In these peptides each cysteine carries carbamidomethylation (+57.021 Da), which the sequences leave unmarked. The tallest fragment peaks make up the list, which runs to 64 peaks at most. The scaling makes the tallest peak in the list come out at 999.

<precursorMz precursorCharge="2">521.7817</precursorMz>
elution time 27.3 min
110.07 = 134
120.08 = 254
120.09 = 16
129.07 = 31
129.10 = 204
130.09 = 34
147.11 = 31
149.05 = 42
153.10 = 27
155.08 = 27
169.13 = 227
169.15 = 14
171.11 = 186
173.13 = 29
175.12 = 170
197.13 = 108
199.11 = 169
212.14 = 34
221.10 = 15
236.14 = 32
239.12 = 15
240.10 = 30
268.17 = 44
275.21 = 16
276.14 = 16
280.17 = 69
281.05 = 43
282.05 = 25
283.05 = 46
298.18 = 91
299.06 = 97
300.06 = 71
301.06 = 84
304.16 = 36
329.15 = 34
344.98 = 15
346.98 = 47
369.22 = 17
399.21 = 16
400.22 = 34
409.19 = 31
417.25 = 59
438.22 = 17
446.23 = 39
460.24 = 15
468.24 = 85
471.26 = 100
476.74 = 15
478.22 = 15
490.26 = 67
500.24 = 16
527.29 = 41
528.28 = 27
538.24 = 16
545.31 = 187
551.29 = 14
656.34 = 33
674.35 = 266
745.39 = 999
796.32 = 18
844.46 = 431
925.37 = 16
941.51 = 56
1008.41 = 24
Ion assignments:
175.12	y1 +R
304.16	y2 +E
417.25	y3 +I
545.31	y4 +Q
674.35	y5 +E
745.39	y6 +A
844.46	y7 +V
941.51	y8 +P
471.26	y8++
199.11	b2 +TP
298.18	b3 +V
369.22	b4 +A
400.22	y3-NH3
527.29	y4-H2O
528.28	y4-NH3
656.34	y5-H2O
280.17	b3-H2O
171.11	a2
169.13	internal PV-CO
197.13	internal PV
268.17	internal PVA
329.15	internal AEQ
First choice: TPVAEQIER - near certain, 99%
Formula: C44H75N13O16 | Cleavages seen: 8 of 8 | Taxon: Homo sapiens

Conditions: Organism of origin: Homo sapiens. Tandem mass spectra were obtained by HCD.